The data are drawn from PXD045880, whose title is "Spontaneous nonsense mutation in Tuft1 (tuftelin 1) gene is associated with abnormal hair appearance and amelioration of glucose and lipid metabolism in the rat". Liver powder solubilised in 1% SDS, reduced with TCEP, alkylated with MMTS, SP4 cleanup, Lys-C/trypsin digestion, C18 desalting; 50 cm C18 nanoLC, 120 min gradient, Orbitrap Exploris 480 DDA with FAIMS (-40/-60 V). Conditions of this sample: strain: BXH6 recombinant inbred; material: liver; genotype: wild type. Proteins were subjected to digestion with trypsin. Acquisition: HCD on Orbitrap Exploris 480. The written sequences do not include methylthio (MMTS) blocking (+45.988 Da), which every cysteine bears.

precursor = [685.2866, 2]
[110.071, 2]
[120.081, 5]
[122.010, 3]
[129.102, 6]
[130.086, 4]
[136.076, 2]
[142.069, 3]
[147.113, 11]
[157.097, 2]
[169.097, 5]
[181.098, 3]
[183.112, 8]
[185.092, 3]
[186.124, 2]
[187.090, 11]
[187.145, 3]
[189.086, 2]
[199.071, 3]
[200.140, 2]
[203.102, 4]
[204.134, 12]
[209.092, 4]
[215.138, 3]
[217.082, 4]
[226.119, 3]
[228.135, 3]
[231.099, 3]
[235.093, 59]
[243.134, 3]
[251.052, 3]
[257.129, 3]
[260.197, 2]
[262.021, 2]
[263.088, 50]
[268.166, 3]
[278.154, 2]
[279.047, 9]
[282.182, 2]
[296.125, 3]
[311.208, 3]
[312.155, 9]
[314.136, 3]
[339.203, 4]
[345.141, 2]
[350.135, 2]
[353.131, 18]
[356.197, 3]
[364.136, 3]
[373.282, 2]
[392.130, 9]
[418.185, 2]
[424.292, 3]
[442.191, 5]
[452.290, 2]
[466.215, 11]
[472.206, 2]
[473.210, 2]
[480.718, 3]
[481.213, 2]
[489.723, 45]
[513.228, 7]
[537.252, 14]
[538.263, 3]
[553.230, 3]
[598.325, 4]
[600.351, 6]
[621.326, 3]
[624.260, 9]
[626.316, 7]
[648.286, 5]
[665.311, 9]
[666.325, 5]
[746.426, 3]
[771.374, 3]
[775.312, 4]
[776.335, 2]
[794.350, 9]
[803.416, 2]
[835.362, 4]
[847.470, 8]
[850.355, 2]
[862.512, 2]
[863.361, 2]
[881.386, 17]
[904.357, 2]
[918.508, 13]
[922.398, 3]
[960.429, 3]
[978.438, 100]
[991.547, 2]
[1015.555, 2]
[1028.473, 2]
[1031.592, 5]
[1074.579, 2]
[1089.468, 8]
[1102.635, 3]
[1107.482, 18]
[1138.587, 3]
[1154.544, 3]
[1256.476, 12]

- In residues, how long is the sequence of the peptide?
  Residue count: 12.

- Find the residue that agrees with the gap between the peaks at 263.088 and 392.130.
  The gap equals 129.042 and corresponds to glutamate (E), which has a residue mass of 129.043.

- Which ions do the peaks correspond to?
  [(978.438, "y9"), (235.093, "a2"), (263.088, "b2"), (489.723, "y9++"), (353.131, "y3"), (1107.482, "y10"), (881.386, "y8"), (537.252, "y5"), (1256.476, "y11"), (204.134, "y2"), (147.113, "y1"), (466.215, "y4"), (279.047, "CE internal"), (794.350, "y7"), (392.130, "b3"), (665.311, "y6"), (1089.468, "y10-H2O"), (626.316, "PSEQAL internal"), (513.228, "PSEQA internal"), (129.102, "y1-H2O"), (442.191, "PSEQ internal"), (648.286, "y6-NH3"), (130.086, "y1-NH3"), (217.082, "SE internal"), (960.429, "y9-H2O"), (185.092, "PS internal"), (364.136, "a3"), (199.071, "SE-H2O internal"), (296.125, "EPS-H2O internal"), (480.718, "y9-H2O++"), (314.136, "EPS internal"), (251.052, "CE-CO internal"), (776.335, "y7-H2O"), (186.124, "y2-H2O"), (904.357, "b8"), (189.086, "SE-CO internal"), (481.213, "y9-NH3++"), (345.141, "SEQ internal"), (157.097, "PS-CO internal")]

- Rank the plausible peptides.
  LCEPSEQALCGK, probability 99%
Looks chimeric with: LGPALATGNVVVMK (2+), giving b3 268.166, y2 278.154, b4 339.203, b5 452.290, y7 746.426, y8 847.470, y9 918.508, y10 1031.592, y11 1102.635